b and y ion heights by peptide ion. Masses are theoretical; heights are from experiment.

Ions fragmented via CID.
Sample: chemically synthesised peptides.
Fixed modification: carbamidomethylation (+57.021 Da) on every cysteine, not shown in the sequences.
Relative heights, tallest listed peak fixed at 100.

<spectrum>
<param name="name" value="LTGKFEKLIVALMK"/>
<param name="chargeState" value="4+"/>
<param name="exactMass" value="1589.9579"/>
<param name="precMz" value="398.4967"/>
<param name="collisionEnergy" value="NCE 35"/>
<peak_mz>147.113 196.122 215.139 231.641 278.153 281.175 337.717 344.215 377.238 391.237 438.611 458.307 459.616 462.274 493.299 515.818 561.343 565.353 596.362 600.871 657.413</peak_mz>
<rel_int>1 1 7 3 5 2 1 3 16 13 2 2 57 20 100 4 4 5 2 5 3</rel_int>
<assignment>"y1" "y3(2+)" "b2" "y4(2+)" "y2" "y5(2+)" "y6(2+)" "b9(3+)" "b10(3+)" "y3" "b12(3+)" "y8(2+)" "y12(3+)" "y4" "y13(3+)" "b9(2+)" "y5" "b10(2+)" "y10(2+)" "b11(2+)" "b12(2+)"</assignment>
</spectrum>

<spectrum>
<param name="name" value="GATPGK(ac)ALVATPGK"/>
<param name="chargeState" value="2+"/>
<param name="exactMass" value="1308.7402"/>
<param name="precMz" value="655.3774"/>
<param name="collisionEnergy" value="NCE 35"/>
<peak_mz>230.114 301.187 384.188 402.235 454.764 473.272 540.824 554.293 572.340 582.325 591.348 625.330 626.867 685.424 738.414 756.461 837.483 908.520 926.567 983.588 1009.568 1080.641 1163.642</peak_mz>
<rel_int>3 14 1 18 1 7 100 4 6 9 23 3 2 4 4 6 6 16 1 3 16 12 1</rel_int>
<assignment>"b3" "y3" "b5" "y4" "b10(2+)" "y5" "y11(2+)" "b6" "y6" "b13(2+)" "y12(2+)" "b7" "y13(2+)" "y7" "b8" "y8" "b9" "b10" "y9" "y10" "b11" "y11" "b13"</assignment>
</spectrum>

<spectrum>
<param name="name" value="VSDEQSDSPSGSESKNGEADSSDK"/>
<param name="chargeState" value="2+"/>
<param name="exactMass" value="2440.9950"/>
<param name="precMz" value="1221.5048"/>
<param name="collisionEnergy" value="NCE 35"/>
<peak_mz>349.172 431.177 436.204 551.231 559.236 622.268 646.268 751.310 761.295 808.332 817.842 841.361 848.327 898.874 910.874 922.375 945.380 946.393 1003.906 1006.420 1032.412 1047.422 1050.470 1070.941 1089.433 1090.939 1128.455 1137.502 1148.452 1171.971 1176.465 1266.544 1305.508 1353.576 1392.540 1410.598 1497.630 1520.635 1594.683 1634.678 1681.715 1691.699 1796.742 1820.742 1883.774 1891.779</peak_mz>
<rel_int>1 6 59 9 10 46 2 13 40 42 7 64 11 6 3 58 4 6 12 12 7 1 26 73 6 5 15 77 45 17 6 14 14 5 3 27 11 16 92 8 100 4 14 31 28 4</rel_int>
<assignment>"y3" "b4" "y4" "y5" "b5" "y6" "b6" "y7" "b7" "y8" "b16(2+)" "y17(2+)" "b8" "y18(2+)" "b18(2+)" "y9" "b9" "b19(2+)" "b20(2+)" "y20(2+)" "b10" "b21(2+)" "y10" "y21(2+)" "b11" "b22(2+)" "y22(2+)" "y11" "b23(2+)" "y23(2+)" "b12" "y12" "b13" "y13" "b14" "y14" "y15" "b15" "y16" "b16" "y17" "b17" "y18" "b18" "y19" "b19"</assignment>
</spectrum>

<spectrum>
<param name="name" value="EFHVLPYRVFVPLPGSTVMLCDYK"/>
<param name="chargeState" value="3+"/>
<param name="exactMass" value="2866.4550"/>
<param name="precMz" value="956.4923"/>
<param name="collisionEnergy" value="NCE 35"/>
<peak_mz>310.176 362.195 414.177 415.183 425.203 513.246 515.241 521.777 558.757 571.311 585.234 587.268 626.330 635.794 644.846 692.336 694.380 698.318 723.382 740.862 742.906 790.397 799.448 829.358 847.974 876.485 886.446 913.465 920.001 928.427 970.525 991.516 1020.059 1029.474 1042.547 1073.047 1085.579 1116.506 1121.574 1141.615 1173.528 1178.116 1222.137 1227.650 1270.581 1279.650 1288.684 1361.182 1369.714 1383.665 1387.752 1480.717 1579.786 1597.889</peak_mz>
<rel_int>8 1 18 5 3 16 6 3 3 5 9 4 20 88 15 8 52 7 2 28 13 29 37 15 9 6 2 19 9 26 3 2 5 7 4 4 7 9 98 8 9 91 5 32 100 13 9 5 24 5 55 49 10 16</rel_int>
<assignment>"y2" "b6(2+)" "b3" "y6(2+)" "y3" "b4" "y8(2+)" "b8(2+)" "y9(2+)" "b9(2+)" "y4" "y10(2+)" "b5" "y11(2+)" "b10(2+)" "y12(2+)" "b11(2+)" "y5" "b6" "y13(2+)" "b12(2+)" "y14(2+)" "b13(2+)" "y6" "b14(2+)" "b15(2+)" "b7" "y16(2+)" "b16(2+)" "y7" "b17(2+)" "y17(2+)" "b18(2+)" "y8" "b8" "y18(2+)" "b19(2+)" "y9" "y19(2+)" "b9" "y10" "y20(2+)" "b21(2+)" "y21(2+)" "y11" "b22(2+)" "b10" "b23(2+)" "y23(2+)" "y12" "b11" "y13" "y14" "b13"</assignment>
</spectrum>

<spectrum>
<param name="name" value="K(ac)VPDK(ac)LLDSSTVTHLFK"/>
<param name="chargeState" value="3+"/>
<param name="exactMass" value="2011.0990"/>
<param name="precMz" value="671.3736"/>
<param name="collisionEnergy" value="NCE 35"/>
<peak_mz>270.181 294.181 383.229 439.771 482.261 497.284 510.280 540.800 567.793 584.316 624.335 634.840 645.372 652.366 734.898 744.440 765.451 803.428 845.488 859.970 871.970 878.535 921.504 932.520 933.504 993.562 1019.552 1080.594 1134.579</peak_mz>
<rel_int>8 1 2 1 1 2 3 4 2 2 1 3 47 7 1 3 5 1 4 1 100 1 2 3 3 1 2 1 2</rel_int>
<assignment>"b2" "y2" "b6(2+)" "b7(2+)" "b4" "b8(2+)" "y9(2+)" "b9(2+)" "y10(2+)" "b10(2+)" "y11(2+)" "b11(2+)" "y5" "b5" "b13(2+)" "y6" "b6" "b14(2+)" "y7" "b15(2+)" "y15(2+)" "b7" "y16(2+)" "y8" "b16(2+)" "b8" "y9" "b9" "y10"</assignment>
</spectrum>

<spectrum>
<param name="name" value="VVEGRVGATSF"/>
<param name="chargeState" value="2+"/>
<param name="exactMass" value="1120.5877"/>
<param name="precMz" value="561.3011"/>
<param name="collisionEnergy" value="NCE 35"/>
<peak_mz>166.086 199.144 253.118 328.187 354.166 385.208 425.203 435.246 462.233 478.762 482.225 511.767 541.309 581.293 640.378 697.399 737.394 768.436 794.416 869.484 923.458 956.516 1022.527</peak_mz>
<rel_int>7 24 25 7 13 2 7 8 40 36 10 14 14 10 16 15 3 31 25 37 100 15 2</rel_int>
<assignment>"y1" "b2" "y2" "b3" "y3" "b4" "y4" "b9(2+)" "y9(2+)" "b10(2+)" "y5" "y10(2+)" "b5" "y6" "b6" "b7" "y7" "b8" "y8" "b9" "y9" "b10" "y10"</assignment>
</spectrum>

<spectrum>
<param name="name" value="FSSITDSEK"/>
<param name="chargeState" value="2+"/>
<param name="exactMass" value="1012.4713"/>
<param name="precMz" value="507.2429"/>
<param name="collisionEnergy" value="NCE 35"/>
<peak_mz>235.108 322.140 363.187 390.193 435.224 478.214 536.271 579.262 651.298 692.346 779.378 866.410 867.373</peak_mz>
<rel_int>32 3 8 3 6 13 2 41 4 16 100 14 7</rel_int>
<assignment>"b2" "b3" "y3" "y7(2+)" "b4" "y4" "b5" "y5" "b6" "y6" "y7" "y8" "b8"</assignment>
</spectrum>

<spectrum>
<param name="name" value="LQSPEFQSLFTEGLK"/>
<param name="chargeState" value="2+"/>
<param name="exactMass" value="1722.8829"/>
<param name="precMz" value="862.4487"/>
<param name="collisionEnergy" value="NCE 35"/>
<peak_mz>242.150 317.218 329.182 446.261 547.309 555.277 585.314 649.835 694.377 698.361 702.346 741.877 805.907 807.461 830.404 894.493 917.436 1022.552 1030.520 1169.620 1177.589 1278.636 1298.663 1395.715 1407.679 1464.701 1482.747 1577.785</peak_mz>
<rel_int>2 3 13 2 15 3 1 1 19 45 5 100 3 7 10 27 2 18 7 20 6 2 5 76 3 4 64 3</rel_int>
<assignment>"b2" "y3" "b3" "y4" "y5" "b5" "y10(2+)" "y11(2+)" "y6" "y12(2+)" "b6" "y13(2+)" "y14(2+)" "y7" "b7" "y8" "b8" "y9" "b9" "y10" "b10" "b11" "y11" "y12" "b12" "b13" "y13" "b14"</assignment>
</spectrum>

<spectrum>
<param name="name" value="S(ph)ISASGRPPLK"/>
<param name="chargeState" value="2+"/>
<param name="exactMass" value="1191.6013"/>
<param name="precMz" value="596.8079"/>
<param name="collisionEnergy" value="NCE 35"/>
<peak_mz>281.090 334.216 357.250 368.122 370.160 377.732 413.251 439.159 454.302 456.767 467.213 513.309 523.755 526.191 610.404 667.425 739.313 754.457 825.494 836.366 912.526 1025.610 1046.503</peak_mz>
<rel_int>6 1 3 4 2 4 9 5 56 100 2 62 3 3 3 23 34 31 15 1 11 1 12</rel_int>
<assignment>"b2" "y6(2+)" "y3" "b3" "b7(2+)" "y7(2+)" "y8(2+)" "b4" "y4" "y9(2+)" "b9(2+)" "y10(2+)" "b10(2+)" "b5" "y5" "y6" "b7" "y7" "y8" "b8" "y9" "y10" "b10"</assignment>
</spectrum>

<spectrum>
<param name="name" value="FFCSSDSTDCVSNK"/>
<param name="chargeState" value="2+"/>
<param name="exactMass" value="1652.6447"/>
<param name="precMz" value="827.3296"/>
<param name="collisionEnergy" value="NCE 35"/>
<peak_mz>261.156 295.144 348.188 447.256 455.175 542.207 607.287 629.239 680.261 722.314 744.266 753.795 910.393 932.345 1025.420 1047.372 1112.452 1199.484 1207.403 1306.471 1359.515 1393.504 1507.546</peak_mz>
<rel_int>5 12 37 11 31 5 34 4 100 30 24 19 51 6 47 17 49 77 7 28 42 5 5</rel_int>
<assignment>"y2" "b2" "y3" "y4" "b3" "b4" "y5" "b5" "y12(2+)" "y6" "b6" "y13(2+)" "y8" "b8" "y9" "b9" "y10" "y11" "b10" "b11" "y12" "b12" "b13"</assignment>
</spectrum>

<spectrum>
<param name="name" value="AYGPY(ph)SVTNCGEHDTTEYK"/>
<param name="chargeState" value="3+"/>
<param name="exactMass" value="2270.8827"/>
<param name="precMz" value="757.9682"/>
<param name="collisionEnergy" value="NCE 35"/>
<peak_mz>310.176 620.251 677.272 727.796 777.330 820.846 942.361 981.864 990.888 1019.398</peak_mz>
<rel_int>7 3 7 14 3 3 7 10 31 100</rel_int>
<assignment>"y2" "y10(2+)" "y11(2+)" "y12(2+)" "y13(2+)" "y14(2+)" "y15(2+)" "b17(2+)" "y16(2+)" "y17(2+)"</assignment>
</spectrum>

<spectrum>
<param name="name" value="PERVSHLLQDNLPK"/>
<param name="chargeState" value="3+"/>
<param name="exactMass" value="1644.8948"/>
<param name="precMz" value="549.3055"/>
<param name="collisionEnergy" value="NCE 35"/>
<peak_mz>227.103 244.166 353.685 357.250 357.693 383.204 410.227 414.235 466.769 470.777 471.293 482.272 530.799 539.306 569.304 582.822 586.320 588.312 632.356 645.333 701.875 706.363 710.407 714.378 750.402 774.928 819.447 827.462 932.531 940.546</peak_mz>
<rel_int>6 26 36 5 4 3 95 7 79 8 39 3 29 11 6 2 20 66 2 43 100 55 8 71 10 4 11 69 3 12</rel_int>
<assignment>"b2" "y2" "b6(2+)" "y3" "y6(2+)" "b3" "b7(2+)" "y7(2+)" "b8(2+)" "y8(2+)" "y4" "b4" "b9(2+)" "y9(2+)" "b5" "y10(2+)" "y5" "b10(2+)" "y11(2+)" "b11(2+)" "b12(2+)" "b6" "y12(2+)" "y6" "b13(2+)" "y13(2+)" "b7" "y7" "b8" "y8"</assignment>
</spectrum>

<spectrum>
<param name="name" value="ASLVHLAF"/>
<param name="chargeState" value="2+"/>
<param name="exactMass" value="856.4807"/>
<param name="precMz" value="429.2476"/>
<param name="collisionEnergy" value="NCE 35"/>
<peak_mz>159.076 166.086 237.123 272.160 346.708 350.207 371.229 393.729 487.266 508.288 586.335 621.372 692.409 699.419 786.451</peak_mz>
<rel_int>8 51 5 3 14 16 6 5 11 5 21 7 100 29 4</rel_int>
<assignment>"b2" "y1" "y2" "b3" "b7(2+)" "y3" "b4" "y7(2+)" "y4" "b5" "y5" "b6" "b7" "y6" "y7"</assignment>
</spectrum>

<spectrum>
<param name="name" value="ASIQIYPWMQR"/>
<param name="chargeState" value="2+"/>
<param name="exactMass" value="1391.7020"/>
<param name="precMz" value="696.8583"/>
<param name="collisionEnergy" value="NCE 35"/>
<peak_mz>272.160 303.178 359.179 400.219 434.218 513.303 561.282 617.824 620.297 661.340 676.366 717.350 773.419 880.413 959.499 993.497 1090.539 1121.556 1218.598</peak_mz>
<rel_int>2 2 2 10 3 28 13 10 4 1 30 82 2 100 2 27 5 7 5</rel_int>
<assignment>"b3" "y2" "y5(2+)" "b4" "y3" "b5" "y8(2+)" "y9(2+)" "y4" "y10(2+)" "b6" "y5" "b7" "y6" "b8" "y7" "b9" "y8" "b10"</assignment>
</spectrum>